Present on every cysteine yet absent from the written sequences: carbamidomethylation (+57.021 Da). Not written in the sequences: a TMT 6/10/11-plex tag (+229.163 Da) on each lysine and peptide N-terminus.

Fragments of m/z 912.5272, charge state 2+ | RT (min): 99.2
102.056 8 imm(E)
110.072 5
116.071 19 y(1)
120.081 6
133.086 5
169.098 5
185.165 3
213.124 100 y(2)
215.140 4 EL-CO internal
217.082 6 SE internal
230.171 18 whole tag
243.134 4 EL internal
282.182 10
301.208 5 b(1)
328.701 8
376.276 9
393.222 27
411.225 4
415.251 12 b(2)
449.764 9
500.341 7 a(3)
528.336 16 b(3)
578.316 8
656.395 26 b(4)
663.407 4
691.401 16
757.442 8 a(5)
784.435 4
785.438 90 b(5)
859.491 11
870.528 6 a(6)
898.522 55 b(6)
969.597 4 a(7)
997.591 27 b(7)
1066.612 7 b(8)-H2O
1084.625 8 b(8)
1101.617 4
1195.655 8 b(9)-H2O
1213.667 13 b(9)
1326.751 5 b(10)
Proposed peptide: ANLQELVSELVSVPP - almost certain, 99%
Bond coverage: 12 of 14 | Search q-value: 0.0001 | Source protein: Solute carrier family 41 member 3 (Slc41a3, Q921R8) | Location: 474-488

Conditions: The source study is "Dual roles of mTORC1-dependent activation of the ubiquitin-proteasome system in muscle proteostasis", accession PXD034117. The sample originates from Mus musculus. Conditions of this sample: material: skeletal muscle. The proteins were cleaved with trypsin. The instrument used was Q Exactive HF.